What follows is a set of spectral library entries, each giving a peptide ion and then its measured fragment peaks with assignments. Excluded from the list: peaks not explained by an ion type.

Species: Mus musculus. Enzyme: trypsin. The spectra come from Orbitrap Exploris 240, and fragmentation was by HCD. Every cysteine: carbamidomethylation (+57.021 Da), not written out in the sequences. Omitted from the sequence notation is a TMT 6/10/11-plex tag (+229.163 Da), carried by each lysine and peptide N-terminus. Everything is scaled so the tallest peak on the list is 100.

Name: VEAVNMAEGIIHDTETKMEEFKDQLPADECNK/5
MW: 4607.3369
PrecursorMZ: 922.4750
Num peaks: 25
110.071 26 Imm-H
230.170 26 whole tag
376.275 10 y1
490.318 12 y2
529.318 28 b3
531.757 16 y7++
628.386 31 b4
650.348 17 y3
742.428 100 b5
779.391 27 y4
873.469 35 b6
894.416 12 y5
944.506 19 b7
1000.845 21 y19+++
1039.188 29 y20+++
1062.507 65 y7
1073.548 17 b8
1084.874 58 y21+++
1122.568 34 y22+++
1130.571 51 b9
1179.272 15 y24+++
1222.284 11 y25+++
1243.655 22 b10
1303.649 12 y9
1356.742 12 b11
Confidence: confident, 99%

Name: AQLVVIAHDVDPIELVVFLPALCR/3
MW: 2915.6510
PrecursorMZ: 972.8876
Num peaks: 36
110.071 87 Imm-H
120.080 21 Imm-F
175.118 11 y1
209.103 11 int. AH
230.169 16 whole tag
253.093 21 int. HD
324.130 17 int. AHD
340.186 13 int. PIE
429.265 17 b2
453.270 10 int. PIEL
467.187 27 int. HDVD
531.336 12 b8++
542.349 28 b3
588.849 100 b9++
599.296 17 y5-NH3
616.322 39 y5
624.386 10 b4-NH3
638.382 14 b10++
641.417 79 b4
695.897 86 b11++
729.404 15 y6
740.486 96 b5
853.570 60 b6
865.487 23 b14++
876.472 30 y7
924.606 72 b7
975.543 37 y8
1074.612 31 y9
1187.695 21 y10
1316.738 24 y11
1390.788 11 b11
1391.797 12 b11 M+1
1526.876 60 y13
1527.878 71 y13 M+1
1641.903 11 y14
1642.898 18 y14 M+1
Confidence: confident, 99%